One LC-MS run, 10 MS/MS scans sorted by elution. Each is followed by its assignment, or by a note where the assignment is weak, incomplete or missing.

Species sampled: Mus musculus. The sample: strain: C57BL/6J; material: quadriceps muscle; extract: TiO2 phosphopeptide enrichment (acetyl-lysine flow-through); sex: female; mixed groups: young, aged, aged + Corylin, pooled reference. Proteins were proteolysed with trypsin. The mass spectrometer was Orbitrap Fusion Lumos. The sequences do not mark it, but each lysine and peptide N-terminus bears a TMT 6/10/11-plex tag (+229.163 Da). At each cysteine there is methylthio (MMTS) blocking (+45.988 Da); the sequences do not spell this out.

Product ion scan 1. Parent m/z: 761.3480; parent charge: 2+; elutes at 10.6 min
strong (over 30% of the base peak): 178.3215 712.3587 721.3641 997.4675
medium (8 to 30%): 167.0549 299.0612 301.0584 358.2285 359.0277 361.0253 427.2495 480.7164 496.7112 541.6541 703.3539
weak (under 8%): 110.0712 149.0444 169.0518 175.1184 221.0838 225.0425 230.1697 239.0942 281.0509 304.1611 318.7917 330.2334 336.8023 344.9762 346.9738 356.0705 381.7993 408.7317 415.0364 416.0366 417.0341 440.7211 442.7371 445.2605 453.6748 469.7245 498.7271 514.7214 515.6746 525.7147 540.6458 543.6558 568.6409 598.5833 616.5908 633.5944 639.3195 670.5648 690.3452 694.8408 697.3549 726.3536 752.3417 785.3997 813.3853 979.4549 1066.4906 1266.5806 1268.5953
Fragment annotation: 175.1184 -> y1 | 304.1611 -> y2 | 639.3195 -> y5 | 726.3536 -> y6 | 813.3853 -> y7 | 997.4675 -> y9 | 358.2285 -> b1 | 979.4549 -> y9-H2O | 1066.4906 -> y10-H3PO4 | 427.2495 -> b2-H3PO4 | 785.3997 -> b6-H3PO4 | 330.2334 -> a1 | 712.3587 -> precursor-H3PO4++ | 752.3417 -> precursor-H2O++ | 110.0712 -> immonium H | 230.1697 -> whole tag
Possible identities:
1. QS(ph)PSSSPTHER	very likely, 90%
2. QSPS(ph)SSPTHER	long shot, 5%
Mods: phosphorylation on S2
Chemical formula: C56[13C]4H98N18[15N]O25P
Intensity explained: 38%
Backbone bonds with an ion: 7 of 10

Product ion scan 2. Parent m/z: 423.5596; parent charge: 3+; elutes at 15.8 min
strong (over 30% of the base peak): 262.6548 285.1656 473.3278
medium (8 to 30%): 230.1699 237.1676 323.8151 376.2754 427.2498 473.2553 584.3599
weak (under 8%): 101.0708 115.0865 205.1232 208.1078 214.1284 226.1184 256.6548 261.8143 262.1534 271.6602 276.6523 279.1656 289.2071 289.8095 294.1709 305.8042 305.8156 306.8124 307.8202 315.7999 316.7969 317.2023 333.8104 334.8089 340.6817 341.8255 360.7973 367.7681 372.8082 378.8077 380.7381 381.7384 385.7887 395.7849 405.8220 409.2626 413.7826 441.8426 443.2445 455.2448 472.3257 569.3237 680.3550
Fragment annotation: 376.2754 -> y1 | 473.3278 -> y2 | 237.1676 -> y2++ | 317.2023 -> b1 | 584.3599 -> y3-NH3 | 473.2553 -> b3-H3PO4 | 289.2071 -> a1 | 101.0708 -> immonium Q | 230.1699 -> whole tag
Possible identities:
1. SSS(ph)PQPK	likely, 70%
2. SS(ph)SPQPK	long shot, 25%

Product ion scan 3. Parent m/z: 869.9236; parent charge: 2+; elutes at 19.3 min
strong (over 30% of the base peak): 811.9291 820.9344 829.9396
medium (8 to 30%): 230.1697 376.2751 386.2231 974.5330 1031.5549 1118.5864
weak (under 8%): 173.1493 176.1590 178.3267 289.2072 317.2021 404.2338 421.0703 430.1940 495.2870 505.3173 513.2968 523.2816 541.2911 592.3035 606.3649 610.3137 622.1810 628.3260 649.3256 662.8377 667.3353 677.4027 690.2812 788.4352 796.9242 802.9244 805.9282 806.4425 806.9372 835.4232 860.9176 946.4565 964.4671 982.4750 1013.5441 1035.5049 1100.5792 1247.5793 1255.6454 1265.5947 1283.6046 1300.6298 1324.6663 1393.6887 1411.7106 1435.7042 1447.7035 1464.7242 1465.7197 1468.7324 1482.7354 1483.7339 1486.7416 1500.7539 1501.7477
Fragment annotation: 376.2751 -> y1 | 505.3173 -> y2 | 606.3649 -> y3 | 677.4027 -> y4 | 806.4425 -> y5 | 974.5330 -> y7 | 1031.5549 -> y8 | 1118.5864 -> y9 | 1255.6454 -> y10 | 628.3260 -> y10++ | 317.2021 -> b1 | 788.4352 -> y5-H2O | 1013.5441 -> y8-H2O | 1100.5792 -> y9-H2O | 1324.6663 -> y11-H3PO4 | 662.8377 -> y11-H3PO4++ | 386.2231 -> b2-H3PO4 | 523.2816 -> b3-H3PO4 | 610.3137 -> b4-H3PO4 | 690.2812 -> b4-H2O | 667.3353 -> b5-H3PO4 | 835.4232 -> b7-H3PO4 | 964.4671 -> b8-H3PO4 | 1035.5049 -> b9-H3PO4 | 1265.5947 -> b11-H3PO4 | 289.2072 -> a1 | 820.9344 -> precursor-H3PO4++ | 860.9176 -> precursor-H2O++ | 230.1697 -> whole tag
Possible identities:
1. SS(ph)HSGPAEATEK	very likely, 95%
2. SSHS(ph)GPAEATEK	long shot, 5%
Mods: phosphorylation on S2
Chemical formula: C64[13C]8H118N17[15N]2O28P
Intensity explained: 58%
Backbone bonds with an ion: 10 of 11

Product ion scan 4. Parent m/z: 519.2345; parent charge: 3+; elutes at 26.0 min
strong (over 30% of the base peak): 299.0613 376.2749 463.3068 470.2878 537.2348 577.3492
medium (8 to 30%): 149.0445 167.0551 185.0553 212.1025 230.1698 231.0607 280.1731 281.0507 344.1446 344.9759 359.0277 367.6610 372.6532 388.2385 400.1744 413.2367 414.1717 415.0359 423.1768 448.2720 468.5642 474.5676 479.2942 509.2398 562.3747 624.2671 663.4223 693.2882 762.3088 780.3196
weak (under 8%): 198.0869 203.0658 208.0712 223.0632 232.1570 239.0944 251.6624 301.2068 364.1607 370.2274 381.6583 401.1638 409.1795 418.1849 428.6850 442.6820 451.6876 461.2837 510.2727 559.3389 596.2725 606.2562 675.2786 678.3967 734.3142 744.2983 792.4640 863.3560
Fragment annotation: 376.2749 -> y1 | 463.3068 -> y2 | 232.1570 -> y2++ | 577.3492 -> y4 | 678.3967 -> y5 | 301.2068 -> b1 | 388.2385 -> b2 | 537.2348 -> b3 | 624.2671 -> b4 | 251.6624 -> y3-H2O++ | 559.3389 -> y4-H2O | 280.1731 -> y4-H2O++ | 370.2274 -> b2-H2O | 606.2562 -> b4-H2O | 693.2882 -> b5-H2O | 780.3196 -> b6-H3PO4 | 509.2398 -> a3 | 596.2725 -> a4 | 230.1698 -> whole tag
Possible identities:
1. ASCSSS(ph)TGGSK	toss-up, 50%
2. ASCSS(ph)STGGSK	toss-up, 45%

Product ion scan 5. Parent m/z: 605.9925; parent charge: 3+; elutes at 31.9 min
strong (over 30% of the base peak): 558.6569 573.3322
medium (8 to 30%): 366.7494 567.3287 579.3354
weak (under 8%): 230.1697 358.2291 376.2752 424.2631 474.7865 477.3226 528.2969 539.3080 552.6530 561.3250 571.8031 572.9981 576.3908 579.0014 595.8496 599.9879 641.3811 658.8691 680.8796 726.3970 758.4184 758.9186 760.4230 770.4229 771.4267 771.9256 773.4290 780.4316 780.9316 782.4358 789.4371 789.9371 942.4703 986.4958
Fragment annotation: 376.2752 -> y1 | 477.3226 -> y2 | 576.3908 -> y3 | 366.7494 -> y4++ | 424.2631 -> y5++ | 474.7865 -> y6++ | 539.3080 -> y7++ | 595.8496 -> y8++ | 358.2291 -> b1 | 680.8796 -> y10-H3PO4++ | 528.2969 -> b3-H3PO4 | 641.3811 -> b4-H3PO4 | 770.4229 -> b5-H3PO4 | 986.4958 -> b7-H3PO4 | 571.8031 -> b8-H3PO4++ | 573.3322 -> precursor-H3PO4+++ | 599.9879 -> precursor-H2O+++ | 230.1697 -> whole tag
Possible identities:
1. QTS(ph)IETDRVTK	toss-up, 60%
2. QT(ph)SIETDRVTK	long shot, 35%

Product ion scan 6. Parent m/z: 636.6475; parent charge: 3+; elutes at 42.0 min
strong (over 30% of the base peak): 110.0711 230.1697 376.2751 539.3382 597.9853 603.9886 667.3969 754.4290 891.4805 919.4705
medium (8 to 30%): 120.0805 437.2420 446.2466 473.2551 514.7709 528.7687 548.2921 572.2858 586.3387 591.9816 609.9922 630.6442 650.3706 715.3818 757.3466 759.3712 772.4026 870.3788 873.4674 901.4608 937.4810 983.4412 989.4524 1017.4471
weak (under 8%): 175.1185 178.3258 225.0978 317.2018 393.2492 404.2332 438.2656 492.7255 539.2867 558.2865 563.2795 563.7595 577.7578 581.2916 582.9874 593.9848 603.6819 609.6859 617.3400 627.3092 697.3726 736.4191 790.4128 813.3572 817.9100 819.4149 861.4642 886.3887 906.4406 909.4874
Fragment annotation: 376.2751 -> y1 | 539.3382 -> y2 | 667.3969 -> y3 | 754.4290 -> y4 | 891.4805 -> y5 | 446.2466 -> y5++ | 548.2921 -> y7++ | 317.2018 -> b1 | 404.2332 -> b2 | 813.3572 -> b5 | 870.3788 -> b6 | 1017.4471 -> b7 | 577.7578 -> b8++ | 650.3706 -> y3-NH3 | 736.4191 -> y4-H2O | 437.2420 -> y5-H2O++ | 539.2867 -> y7-H2O++ | 473.2551 -> b3-H3PO4 | 586.3387 -> b4-H3PO4 | 715.3818 -> b5-H3PO4 | 772.4026 -> b6-H3PO4 | 919.4705 -> b7-H3PO4 | 528.7687 -> b8-H3PO4++ | 572.2858 -> b9-H3PO4++ | 989.4524 -> a7 | 603.9886 -> precursor-H3PO4+++ | 630.6442 -> precursor-H2O+++ | 225.0978 -> internal-HS | 110.0711 -> immonium H | 120.0805 -> immonium F | 230.1697 -> whole tag
Possible identities:
1. SSS(ph)LEGFHSQYK	very likely, 90%
2. SS(ph)SLEGFHSQYK	long shot, 5%
Mods: phosphorylation on S3
Chemical formula: C76[13C]8H129N18[15N]2O28P
Intensity explained: 72%
Backbone bonds with an ion: 9 of 11

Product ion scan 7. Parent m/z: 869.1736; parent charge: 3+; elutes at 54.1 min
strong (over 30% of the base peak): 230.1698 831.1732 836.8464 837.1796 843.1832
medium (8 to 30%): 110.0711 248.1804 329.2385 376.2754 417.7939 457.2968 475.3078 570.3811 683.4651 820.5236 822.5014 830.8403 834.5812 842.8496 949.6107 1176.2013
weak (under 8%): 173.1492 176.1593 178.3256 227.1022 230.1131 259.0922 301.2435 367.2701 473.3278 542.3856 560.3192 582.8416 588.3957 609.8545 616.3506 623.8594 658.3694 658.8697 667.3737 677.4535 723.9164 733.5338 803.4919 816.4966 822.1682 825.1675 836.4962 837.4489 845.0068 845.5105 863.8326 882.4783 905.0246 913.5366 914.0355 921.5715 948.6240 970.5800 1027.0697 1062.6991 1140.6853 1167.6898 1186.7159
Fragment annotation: 376.2754 -> y1 | 733.5338 -> y2 | 367.2701 -> y2++ | 834.5812 -> y3 | 417.7939 -> y3++ | 948.6240 -> y4 | 329.2385 -> b1 | 457.2968 -> b2 | 570.3811 -> b3 | 683.4651 -> b4 | 820.5236 -> b5 | 921.5715 -> b6 | 803.4919 -> b5-NH3 | 623.8594 -> b9-H3PO4++ | 667.3737 -> b10-H3PO4++ | 723.9164 -> b11-H3PO4++ | 301.2435 -> a1 | 542.3856 -> a3 | 110.0711 -> immonium H | 230.1698 -> whole tag
Possible identities:
1. VQLLHTQNT(ph)SLINTKK	likely, 70%
2. VQLLHTQNTS(ph)LINTKK	long shot, 20%
3. VQLLHT(ph)QNTSLINTKK	long shot, 5%

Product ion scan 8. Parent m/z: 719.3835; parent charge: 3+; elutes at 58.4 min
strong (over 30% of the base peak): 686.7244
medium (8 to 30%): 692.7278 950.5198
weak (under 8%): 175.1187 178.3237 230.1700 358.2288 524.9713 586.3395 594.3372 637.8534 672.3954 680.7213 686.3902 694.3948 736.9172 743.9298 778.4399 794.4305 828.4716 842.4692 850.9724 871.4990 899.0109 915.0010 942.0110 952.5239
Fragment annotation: 175.1187 -> y1 | 358.2288 -> b1 | 586.3395 -> b3 | 594.3372 -> b6++ | 637.8534 -> b7++ | 694.3948 -> b8++ | 743.9298 -> b9++ | 871.4990 -> y8-H3PO4 | 672.3954 -> y10-H3PO4++ | 736.9172 -> y11-H3PO4++ | 794.4305 -> y12-H3PO4++ | 850.9724 -> y13-H3PO4++ | 778.4399 -> b10-H3PO4++ | 842.4692 -> b11-H3PO4++ | 899.0109 -> b12-H3PO4++ | 686.7244 -> precursor-H3PO4+++ | 230.1700 -> whole tag
Possible identities:
1. QLDEKDSLVS(ph)QLSR	near certain, 98%
Mods: phosphorylation on S10
Chemical formula: C83[13C]8H157N22[15N]2O33P
Intensity explained: 79%
Backbone bonds with an ion: 7 of 13

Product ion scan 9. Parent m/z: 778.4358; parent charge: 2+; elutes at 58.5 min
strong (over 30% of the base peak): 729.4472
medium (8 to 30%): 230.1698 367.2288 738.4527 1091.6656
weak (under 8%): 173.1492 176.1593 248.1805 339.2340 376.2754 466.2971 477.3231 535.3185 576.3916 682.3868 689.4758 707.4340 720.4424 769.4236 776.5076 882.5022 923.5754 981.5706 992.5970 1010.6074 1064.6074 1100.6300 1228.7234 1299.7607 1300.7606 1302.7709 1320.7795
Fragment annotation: 376.2754 -> y1 | 477.3231 -> y2 | 576.3916 -> y3 | 689.4758 -> y4 | 776.5076 -> y5 | 923.5754 -> y6 | 367.2288 -> b1 | 466.2971 -> b2 | 992.5970 -> y7-H3PO4 | 1091.6656 -> y8-H3PO4 | 535.3185 -> b3-H3PO4 | 682.3868 -> b4-H3PO4 | 882.5022 -> b6-H3PO4 | 981.5706 -> b7-H3PO4 | 339.2340 -> a1 | 729.4472 -> precursor-H3PO4++ | 769.4236 -> precursor-H2O++ | 230.1698 -> whole tag
Possible identities:
1. HVS(ph)FSLVTK	near certain, 99%
Mods: phosphorylation on S3
Chemical formula: C63[13C]8H117N14[15N]2O20P
Intensity explained: 76%
Backbone bonds with an ion: 8 of 8

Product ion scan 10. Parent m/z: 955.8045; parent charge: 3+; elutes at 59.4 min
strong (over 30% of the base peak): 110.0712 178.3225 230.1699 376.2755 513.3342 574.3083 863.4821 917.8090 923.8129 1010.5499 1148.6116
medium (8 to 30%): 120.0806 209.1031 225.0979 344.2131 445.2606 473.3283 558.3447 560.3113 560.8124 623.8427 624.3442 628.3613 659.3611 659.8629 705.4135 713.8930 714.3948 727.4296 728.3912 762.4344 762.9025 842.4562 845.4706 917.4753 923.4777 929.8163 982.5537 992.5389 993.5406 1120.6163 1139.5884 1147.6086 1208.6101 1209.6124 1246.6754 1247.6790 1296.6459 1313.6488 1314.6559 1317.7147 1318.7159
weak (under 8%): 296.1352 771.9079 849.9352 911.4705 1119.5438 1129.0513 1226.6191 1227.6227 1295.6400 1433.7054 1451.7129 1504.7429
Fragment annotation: 376.2755 -> y1 | 513.3342 -> y2 | 628.3613 -> y3 | 727.4296 -> y4 | 842.4562 -> y5 | 344.2131 -> b1 | 445.2606 -> b2 | 558.3447 -> b3 | 705.4135 -> b4 | 762.4344 -> b5 | 863.4821 -> b6 | 1010.5499 -> b7 | 1147.6086 -> b8 | 574.3083 -> b8++ | 1246.6754 -> b9 | 623.8427 -> b9++ | 1317.7147 -> b10 | 659.3611 -> b10++ | 1139.5884 -> y8-H3PO4 | 1226.6191 -> y9-H3PO4 | 1313.6488 -> y10-H3PO4 | 845.4706 -> b6-H2O | 992.5389 -> b7-H2O | 982.5537 -> a7 | 209.1031 -> internal-AH | 225.0979 -> internal-HS | 296.1352 -> internal-AHS | 110.0712 -> immonium H | 120.0806 -> immonium F | 230.1699 -> whole tag | 624.3442 -> b9++ 13C | 659.8629 -> b10++ 13C | 1148.6116 -> b8 13C | 1227.6227 -> y9-H3PO4 13C | 1247.6790 -> b9 13C | 1314.6559 -> y10-H3PO4 13C | 1318.7159 -> b10 13C
Possible identities:
1. NTLFGTFHVAHSSS(ph)LDDVDHK	likely, 65%
2. NTLFGTFHVAHSS(ph)SLDDVDHK	long shot, 25%
3. NTLFGTFHVAHS(ph)SSLDDVDHK	long shot, 5%